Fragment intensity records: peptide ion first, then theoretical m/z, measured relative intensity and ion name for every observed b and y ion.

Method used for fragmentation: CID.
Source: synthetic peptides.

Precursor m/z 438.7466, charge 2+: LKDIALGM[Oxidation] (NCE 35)
166.05 22 y1
223.07 72 y2
242.19 12 b2
336.16 44 y3
356.22 4 b7++
357.21 5 b3
382.20 4 y7++
407.20 69 y4
470.30 41 b4
520.28 2 y5
541.33 37 b5
635.31 20 y6
654.42 100 b6
711.44 19 b7
763.40 5 y7

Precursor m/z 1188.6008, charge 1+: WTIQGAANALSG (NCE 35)
461.24 3 y5
529.28 4 b4
586.30 5 b5
603.31 4 y7
657.34 9 b6
660.33 15 y8
728.37 13 b7
788.39 29 y9
842.42 25 b8
901.47 27 y10
913.45 57 b9
1002.52 2 y11
1026.54 100 b10
1113.57 76 b11

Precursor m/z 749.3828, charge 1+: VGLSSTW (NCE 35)
270.18 10 b3
306.14 21 y2
357.21 40 b4
393.18 17 y3
444.25 62 b5
480.21 24 y4
545.29 100 b6
593.29 29 y5
650.31 14 y6

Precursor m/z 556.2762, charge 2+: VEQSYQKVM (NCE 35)
229.12 11 b2
249.13 10 y2
357.18 7 b3
377.22 15 y3
432.22 27 b7++
442.22 17 y7++
444.21 6 b4
481.75 100 b8++
505.28 13 y4
506.74 6 y8++
607.27 7 b5
668.34 10 y5
735.33 15 b6
755.38 14 y6
863.43 39 b7
883.43 17 y7
962.49 80 b8